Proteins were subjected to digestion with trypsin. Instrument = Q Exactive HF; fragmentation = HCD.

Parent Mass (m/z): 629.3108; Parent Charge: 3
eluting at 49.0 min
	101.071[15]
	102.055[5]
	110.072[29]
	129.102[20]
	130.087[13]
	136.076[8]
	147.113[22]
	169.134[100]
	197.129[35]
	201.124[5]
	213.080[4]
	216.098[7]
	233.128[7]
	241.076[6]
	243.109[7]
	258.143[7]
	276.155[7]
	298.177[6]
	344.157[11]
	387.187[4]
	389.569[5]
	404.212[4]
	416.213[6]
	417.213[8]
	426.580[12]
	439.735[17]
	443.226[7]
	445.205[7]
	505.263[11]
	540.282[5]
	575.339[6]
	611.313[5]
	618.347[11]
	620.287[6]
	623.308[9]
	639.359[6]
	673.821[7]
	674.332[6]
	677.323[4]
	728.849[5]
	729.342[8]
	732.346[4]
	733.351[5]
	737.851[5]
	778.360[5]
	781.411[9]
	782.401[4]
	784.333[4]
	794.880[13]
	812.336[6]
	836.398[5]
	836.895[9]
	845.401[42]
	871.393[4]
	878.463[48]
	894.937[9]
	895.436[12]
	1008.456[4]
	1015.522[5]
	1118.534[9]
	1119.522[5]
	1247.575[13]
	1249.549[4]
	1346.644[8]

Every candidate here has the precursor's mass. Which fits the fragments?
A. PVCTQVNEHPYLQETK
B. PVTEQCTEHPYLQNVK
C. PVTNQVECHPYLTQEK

Best fit: C
Ion matches (b and y): 12 for A, 6 for B and 22 for C.

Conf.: 0.99
Peak labels: imm. Q (101.071), imm. E (102.055), imm. H (110.072), y1-H2O (129.102), y1-NH3 (130.087), imm. Y (136.076), y1 (147.113), a2 (169.134), b2 (197.129), int. VT (201.124), int. CH-CO (213.080), int. TN (216.098), int. CH (241.076), int. NQ (243.109), y2-H2O (258.143), y2 (276.155), b3 (298.177), int. TNQ (344.157), y3-NH3 (387.187), y3 (404.212), y7^2 (439.735), int. VTNQ (443.226), y4 (505.263), b5 (540.282), y5 (618.347), p-H2O^3 (623.308), y11^2 (673.821), y12-H2O^2 (728.849), y12-NH3^2 (729.342), b13-NH3^2 (733.351), y12^2 (737.851), y6 (781.411), y13^2 (794.880), y14-H2O^2 (836.398), y14-NH3^2 (836.895), y14^2 (845.401), b8 (871.393), y7 (878.463), y15^2 (894.937), y15^2 isotope (895.436), b9 (1008.456), y8 (1015.522), y9 (1118.534), y10 (1247.575), y11 (1346.644)